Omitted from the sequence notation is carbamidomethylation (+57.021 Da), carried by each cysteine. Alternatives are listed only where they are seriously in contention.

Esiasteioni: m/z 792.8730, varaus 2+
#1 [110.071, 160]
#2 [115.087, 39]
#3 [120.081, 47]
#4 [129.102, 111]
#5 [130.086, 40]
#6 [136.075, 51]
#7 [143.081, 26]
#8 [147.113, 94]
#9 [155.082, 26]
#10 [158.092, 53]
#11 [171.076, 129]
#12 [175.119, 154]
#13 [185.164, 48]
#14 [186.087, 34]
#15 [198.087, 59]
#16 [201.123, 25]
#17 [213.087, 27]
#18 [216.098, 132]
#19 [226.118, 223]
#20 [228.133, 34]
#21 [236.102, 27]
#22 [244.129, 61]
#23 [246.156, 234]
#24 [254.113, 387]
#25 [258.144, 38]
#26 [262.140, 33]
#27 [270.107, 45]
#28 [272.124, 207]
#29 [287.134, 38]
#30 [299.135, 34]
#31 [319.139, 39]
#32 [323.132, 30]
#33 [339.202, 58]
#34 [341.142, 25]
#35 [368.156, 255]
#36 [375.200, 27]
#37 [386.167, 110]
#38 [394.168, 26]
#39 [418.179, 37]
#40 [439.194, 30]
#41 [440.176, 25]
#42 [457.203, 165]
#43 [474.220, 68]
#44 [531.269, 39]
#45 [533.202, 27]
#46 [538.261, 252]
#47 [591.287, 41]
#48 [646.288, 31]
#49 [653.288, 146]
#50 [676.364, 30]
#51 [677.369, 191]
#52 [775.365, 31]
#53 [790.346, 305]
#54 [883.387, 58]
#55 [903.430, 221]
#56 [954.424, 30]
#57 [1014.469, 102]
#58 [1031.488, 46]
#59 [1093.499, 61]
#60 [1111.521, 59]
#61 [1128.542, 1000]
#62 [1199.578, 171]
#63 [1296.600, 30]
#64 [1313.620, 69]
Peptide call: [+27.9949]-AATNAPQLHDYEAR
Match probability: 90%
Calculated monoisotopic mass: 1583.7328 Da
Bonds covered: 12 of 13
Ion assignments: [(110.07, "immonium H"), (136.08, "immonium Y"), (143.08, "a2"), (158.09, "y1-NH3"), (171.08, "b2"), (175.12, "y1"), (186.09, "int NA"), (198.09, "int TN-H2O"), (216.10, "int TN"), (226.12, "int PQ"), (244.13, "a3"), (246.16, "y2"), (254.11, "b3-H2O"), (272.12, "b3"), (287.13, "int ATN"), (339.20, "int PQL"), (368.16, "b4-H2O"), (375.20, "y3"), (386.17, "b4"), (439.19, "b5-H2O"), (440.18, "b5-NH3"), (457.20, "b5"), (538.26, "y4"), (591.29, "y10-H2O 2+"), (653.29, "y5"), (790.35, "y6"), (903.43, "y7"), (1014.47, "y8-NH3"), (1031.49, "y8"), (1111.52, "y9-NH3"), (1128.54, "y9"), (1199.58, "y10"), (1296.60, "y11-NH3"), (1313.62, "y11")]

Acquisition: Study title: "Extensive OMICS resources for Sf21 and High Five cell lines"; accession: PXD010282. Organisms in this study: Spodoptera frugiperda and Trichoplusia ni. The protein sample was treated with trypsin for digestion. Where isotope peaks gave a fragment's charge, it was converted to its singly charged m/z.